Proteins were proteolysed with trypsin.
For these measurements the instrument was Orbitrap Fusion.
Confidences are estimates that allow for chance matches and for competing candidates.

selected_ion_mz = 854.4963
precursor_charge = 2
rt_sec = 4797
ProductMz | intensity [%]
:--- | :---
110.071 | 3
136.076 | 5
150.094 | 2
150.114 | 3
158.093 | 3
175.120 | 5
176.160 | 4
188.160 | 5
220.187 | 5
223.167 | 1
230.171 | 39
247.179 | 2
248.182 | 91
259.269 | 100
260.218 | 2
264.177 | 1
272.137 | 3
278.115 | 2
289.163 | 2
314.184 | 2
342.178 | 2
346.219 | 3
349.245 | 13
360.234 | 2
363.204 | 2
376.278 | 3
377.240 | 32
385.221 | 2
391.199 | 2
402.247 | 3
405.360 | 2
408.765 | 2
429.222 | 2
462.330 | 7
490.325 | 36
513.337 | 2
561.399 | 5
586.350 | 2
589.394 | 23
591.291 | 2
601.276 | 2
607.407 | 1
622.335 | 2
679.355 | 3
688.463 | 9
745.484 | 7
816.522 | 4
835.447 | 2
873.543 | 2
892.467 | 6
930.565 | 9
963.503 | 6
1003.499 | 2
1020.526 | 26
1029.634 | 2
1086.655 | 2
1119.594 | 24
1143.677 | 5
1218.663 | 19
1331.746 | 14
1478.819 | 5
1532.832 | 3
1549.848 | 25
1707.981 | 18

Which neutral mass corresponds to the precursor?
Neutral mass: 1706.978 Da; formula: (m/z − 1.00728) × 2.

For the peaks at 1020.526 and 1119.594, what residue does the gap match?
The spacing of 99.068 matches valine (V), whose residue mass is 99.068.

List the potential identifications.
{"[TMT6plex]-FLVVGAGGVGGYIGGR": 0.90}

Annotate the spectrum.
immonium Y	136.076
y1-NH3+	158.093
y1+	175.120
tag ion	230.171
y3-NH3+	272.137
int GGY	278.115
y3+	289.163
a1+	349.245
b1+	377.240
y4-NH3+	385.221
int GGYI	391.199
y4+	402.247
a2+	462.330
b2+	490.325
a3+	561.399
b3+	589.394
y6+	622.335
y7+	679.355
b4+	688.463
b5+	745.484
b6+	816.522
y9+	835.447
b7+	873.543
y10+	892.467
b8+	930.565
y11+	963.503
y12-NH3+	1003.499
y12+	1020.526
b9+	1029.634
b10+	1086.655
y13+	1119.594
b11+	1143.677
y14+	1218.663
y15+	1331.746
precursor+	1707.981

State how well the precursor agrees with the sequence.
The m/z should be 854.4908 in theory, so the error is +6.4 ppm.

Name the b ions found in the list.
b1, b2, b3, b4, b5, b6, b7, b8, b9, b10 and b11.

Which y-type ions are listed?
y1, y3, y4, y6, y7, y9, y10, y11, y12, y13, y14 and y15.